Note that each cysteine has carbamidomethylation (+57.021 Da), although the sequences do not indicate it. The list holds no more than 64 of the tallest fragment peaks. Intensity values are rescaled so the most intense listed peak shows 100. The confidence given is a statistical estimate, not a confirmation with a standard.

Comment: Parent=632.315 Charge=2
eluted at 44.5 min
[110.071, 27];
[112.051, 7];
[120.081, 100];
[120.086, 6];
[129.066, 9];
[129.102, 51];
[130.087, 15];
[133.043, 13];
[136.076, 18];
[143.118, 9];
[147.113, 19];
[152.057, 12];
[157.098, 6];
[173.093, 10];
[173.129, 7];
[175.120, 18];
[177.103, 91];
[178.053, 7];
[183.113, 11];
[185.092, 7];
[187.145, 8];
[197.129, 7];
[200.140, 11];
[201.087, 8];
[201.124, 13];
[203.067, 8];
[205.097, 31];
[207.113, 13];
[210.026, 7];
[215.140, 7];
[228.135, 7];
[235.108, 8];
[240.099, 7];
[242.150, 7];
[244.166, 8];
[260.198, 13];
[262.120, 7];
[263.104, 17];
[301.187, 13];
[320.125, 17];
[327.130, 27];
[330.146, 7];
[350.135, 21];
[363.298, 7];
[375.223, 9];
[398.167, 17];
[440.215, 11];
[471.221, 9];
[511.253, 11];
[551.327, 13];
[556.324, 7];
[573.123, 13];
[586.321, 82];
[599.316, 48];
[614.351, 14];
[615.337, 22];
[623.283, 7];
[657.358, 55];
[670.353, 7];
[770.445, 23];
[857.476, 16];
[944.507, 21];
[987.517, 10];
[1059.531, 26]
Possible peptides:
#1 GFDSSLAPNDIK	confident, 99%
Mods: none
Chemical formula: C55H86N14O20
Monoisotopic mass: 1262.6143 Da
Intensity explained: 62%
Cleavages seen: 9 of 11
Order taken from the database: G1-F2, P8-N9
Matched peaks: 120.08 Imm-F, 177.10 a2, 586.32 y5, 657.36 y6, 129.10 y1-H2O, 205.10 b2, 327.13 PND internal, 1059.53 y10, 770.45 y7, 944.51 y9, 350.14 FDS internal, 147.11 y1, 263.10 FD internal, 320.13 b3, 398.17 APND internal, 857.48 y8, 130.09 y1-NH3, 201.12 SL internal, 260.20 y2, 183.11 SL-H2O internal, 440.22 PNDI internal, 375.22 y3, 235.11 FD-CO internal, 203.07 DS internal, 173.13 SL-CO internal

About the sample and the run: Experimental condition: organism: Brassica napus; material: rapeseed protein isolate; extract: alkaline extraction, acid precipitation, soluble at pH 7.2, ultrafiltration 3 kDa. Proteins were proteolysed with trypsin. Data were collected with HCD fragmentation on Orbitrap Exploris 480.